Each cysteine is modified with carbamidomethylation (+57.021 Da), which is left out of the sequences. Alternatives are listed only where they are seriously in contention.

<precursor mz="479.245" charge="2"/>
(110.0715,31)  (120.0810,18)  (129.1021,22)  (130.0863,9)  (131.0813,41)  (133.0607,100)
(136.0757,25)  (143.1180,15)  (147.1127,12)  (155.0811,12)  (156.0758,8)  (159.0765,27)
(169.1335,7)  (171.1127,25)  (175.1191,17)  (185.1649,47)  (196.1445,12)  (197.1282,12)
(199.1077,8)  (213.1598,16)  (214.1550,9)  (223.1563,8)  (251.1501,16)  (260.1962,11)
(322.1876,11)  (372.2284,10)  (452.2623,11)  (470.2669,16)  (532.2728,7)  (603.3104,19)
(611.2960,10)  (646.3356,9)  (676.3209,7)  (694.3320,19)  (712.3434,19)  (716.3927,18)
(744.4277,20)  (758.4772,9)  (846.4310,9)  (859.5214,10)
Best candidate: SAALHMTIN (0.98)
Mods: none; Monoisotopic mass: 956.4750 Da; Intensity explained: 36%; Backbone bonds with an ion: 4 of 8; Residues the ladder does not order: S1-A2, A3-M6
Marked peaks:
mz,ion
110.0715,H immonium
131.0813,a2
133.0607,y1
159.0765,b2
322.1876,int(ALH)
611.2960,b6
694.3320,b7-H2O
712.3434,b7

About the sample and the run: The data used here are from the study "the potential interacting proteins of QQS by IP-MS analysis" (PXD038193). The sample was prepared from Arabidopsis thaliana. Recorded for this sample: material: anthers; time: flower stage 12-15; genotype: QQS overexpression (35S:QQS-Flag); extract: anti-FLAG immunoprecipitation. enzyme=trypsin. Recorded with HCD fragmentation (instrument: LTQ).